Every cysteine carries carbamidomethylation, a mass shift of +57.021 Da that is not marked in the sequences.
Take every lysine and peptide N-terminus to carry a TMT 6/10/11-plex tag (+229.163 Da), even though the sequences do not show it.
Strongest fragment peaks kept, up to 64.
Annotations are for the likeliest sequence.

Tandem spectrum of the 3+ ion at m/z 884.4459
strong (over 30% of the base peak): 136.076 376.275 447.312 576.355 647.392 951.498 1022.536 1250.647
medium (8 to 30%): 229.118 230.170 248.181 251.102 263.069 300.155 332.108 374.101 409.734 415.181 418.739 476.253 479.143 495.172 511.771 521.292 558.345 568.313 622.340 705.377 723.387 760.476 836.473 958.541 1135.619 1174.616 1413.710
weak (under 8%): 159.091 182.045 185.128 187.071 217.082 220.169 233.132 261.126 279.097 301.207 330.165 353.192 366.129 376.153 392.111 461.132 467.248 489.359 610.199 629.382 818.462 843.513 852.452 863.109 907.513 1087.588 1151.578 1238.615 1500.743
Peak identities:
immonium Y	136.076
internal-AL	185.128
internal-DA	187.071
internal-SE	217.082
internal-ID	229.118
tag ion	230.170
internal-M(ox)L-CO	233.132
internal-YS	251.102
internal-M(ox)L	261.126
internal-DM(ox)	263.069
internal-DY	279.097
internal-IDA	300.155
b1	301.207
internal-TID	330.165
internal-SED	332.108
internal-DYS	366.129
internal-EDM(ox)-H2O	374.101
internal-DM(ox)L	376.153
y1	376.275
internal-EDM(ox)	392.111
internal-DALD	415.181
y2	447.312
internal-SEDM(ox)	479.143
internal-DYSE	495.172
y7++	511.771
b3	521.292
y3-H2O	558.345
y3	576.355
b4	622.340
y4-H2O	629.382
y4	647.392
b5-H2O	705.377
b5	723.387
y5	760.476
b6-H2O	818.462
b6	836.473
y6-CH4SO	843.513
precursor-CH4SO+++	863.109
y6	907.513
b7	951.498
y7-CH4SO	958.541
b8	1022.536
y8-CH4SO	1087.588
b9	1135.619
y8	1151.578
y9-CH4SO	1174.616
y9	1238.615
b10	1250.647
b11	1413.710
b12	1500.743
Candidates:
1. AGYTTIDALDYSEDM(ox)LAEAK (0.99)
Modified residues: oxidation on M15
Formula: C110[13C]8H185N23[15N]2O41S
Calculated monoisotopic mass: 2650.3090 Da
Precursor error: +2.6 ppm
Matched intensity: 90%
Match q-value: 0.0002
Neutral mass: 2650.316 Da
Residues the ladder does not order: G2-Y3

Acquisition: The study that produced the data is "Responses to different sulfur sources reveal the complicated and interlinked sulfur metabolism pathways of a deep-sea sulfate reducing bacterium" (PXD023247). The sample analysed here came from Oceanidesulfovibrio marinus. Peptides were generated by digestion with trypsin. Fragmentation: HCD; instrument: Q Exactive Plus.